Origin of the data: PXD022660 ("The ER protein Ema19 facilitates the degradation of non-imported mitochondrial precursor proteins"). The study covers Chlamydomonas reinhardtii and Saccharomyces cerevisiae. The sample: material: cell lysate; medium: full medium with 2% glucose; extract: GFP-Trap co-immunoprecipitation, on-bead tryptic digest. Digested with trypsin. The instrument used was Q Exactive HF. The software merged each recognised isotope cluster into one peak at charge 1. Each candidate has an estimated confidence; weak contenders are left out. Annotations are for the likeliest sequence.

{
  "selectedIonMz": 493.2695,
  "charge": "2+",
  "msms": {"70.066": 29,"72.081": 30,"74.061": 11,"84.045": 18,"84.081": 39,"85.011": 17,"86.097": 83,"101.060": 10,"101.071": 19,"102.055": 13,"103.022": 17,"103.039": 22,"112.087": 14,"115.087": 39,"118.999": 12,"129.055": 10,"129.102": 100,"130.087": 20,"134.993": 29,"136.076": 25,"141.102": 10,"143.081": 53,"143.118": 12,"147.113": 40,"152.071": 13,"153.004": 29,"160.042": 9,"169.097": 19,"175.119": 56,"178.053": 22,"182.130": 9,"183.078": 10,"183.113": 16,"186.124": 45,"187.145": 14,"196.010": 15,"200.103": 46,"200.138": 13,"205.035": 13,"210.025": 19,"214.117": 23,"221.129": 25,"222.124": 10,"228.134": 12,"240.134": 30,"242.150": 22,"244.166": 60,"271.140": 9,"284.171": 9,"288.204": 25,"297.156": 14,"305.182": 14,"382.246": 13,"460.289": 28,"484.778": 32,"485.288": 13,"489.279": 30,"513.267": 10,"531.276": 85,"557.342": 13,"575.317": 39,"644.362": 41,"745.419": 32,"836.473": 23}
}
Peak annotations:
147.11	y1
305.18	y3
531.28	y5
644.36	y6
143.08	b2
214.12	b3
129.10	y1-H2O
130.09	y1-NH3
200.14	y2-H2O
513.27	y5-H2O
115.09	a2
186.12	a3
271.14	internal AAQ
70.07	immonium P
84.05	immonium E-H2O
84.08	immonium K-NH3
86.10	immonium L/I
101.07	immonium Q
102.06	immonium E
Hits:
#1 AAAQIPESAK 0.99
Modified residues: none
Formula: C42H72N12O15
Theoretical neutral mass: 984.5240 Da
Precursor error: +0.4 ppm
Explained intensity: 43%
Cleavages seen: 6 of 9
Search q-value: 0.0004
From protein: Histone deacetylase HOS3 (HOS3, Q02959)
Protein positions: 32-41
Protein's organism: Saccharomyces cerevisiae
Order taken from the database: P6-E7, S8-A9